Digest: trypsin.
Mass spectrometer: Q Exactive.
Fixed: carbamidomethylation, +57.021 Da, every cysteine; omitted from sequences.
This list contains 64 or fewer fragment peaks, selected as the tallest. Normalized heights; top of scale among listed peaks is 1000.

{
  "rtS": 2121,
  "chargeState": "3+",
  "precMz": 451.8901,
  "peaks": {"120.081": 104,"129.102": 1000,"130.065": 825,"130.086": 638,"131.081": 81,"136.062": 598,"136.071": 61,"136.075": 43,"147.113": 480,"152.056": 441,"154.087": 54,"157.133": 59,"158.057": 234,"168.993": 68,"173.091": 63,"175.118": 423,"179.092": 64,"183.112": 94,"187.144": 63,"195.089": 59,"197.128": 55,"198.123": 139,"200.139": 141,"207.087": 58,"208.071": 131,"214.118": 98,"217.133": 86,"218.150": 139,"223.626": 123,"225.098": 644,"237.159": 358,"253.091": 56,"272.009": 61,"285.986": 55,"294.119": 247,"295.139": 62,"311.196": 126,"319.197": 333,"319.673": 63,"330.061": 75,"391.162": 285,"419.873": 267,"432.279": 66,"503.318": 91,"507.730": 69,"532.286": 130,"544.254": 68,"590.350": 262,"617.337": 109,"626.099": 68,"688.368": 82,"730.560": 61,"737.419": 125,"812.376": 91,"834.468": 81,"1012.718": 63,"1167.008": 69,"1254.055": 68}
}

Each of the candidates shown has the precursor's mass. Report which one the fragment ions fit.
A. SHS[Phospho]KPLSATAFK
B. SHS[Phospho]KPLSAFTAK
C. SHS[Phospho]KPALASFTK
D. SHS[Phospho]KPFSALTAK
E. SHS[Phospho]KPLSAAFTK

Option: D; peptide: SHS[Phospho]KPFSALTAK. b and y ions that find a matching peak: 5 for A, 6 for B, 4 for C, 9 for D and 4 for E.

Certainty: 0.98
Assigned peaks:
m/z 129.102: y1-H2O
m/z 225.098: b2
m/z 130.086: y1-NH3
m/z 147.113: y1
m/z 319.197: y3
m/z 590.350: y6
m/z 294.119: b3-H3PO4
m/z 200.139: y2-H2O
m/z 218.150: y2
m/z 737.419: y7
m/z 120.081: imm(F)
m/z 503.318: y5
m/z 834.468: y8
m/z 432.279: y4
m/z 207.087: b2-H2O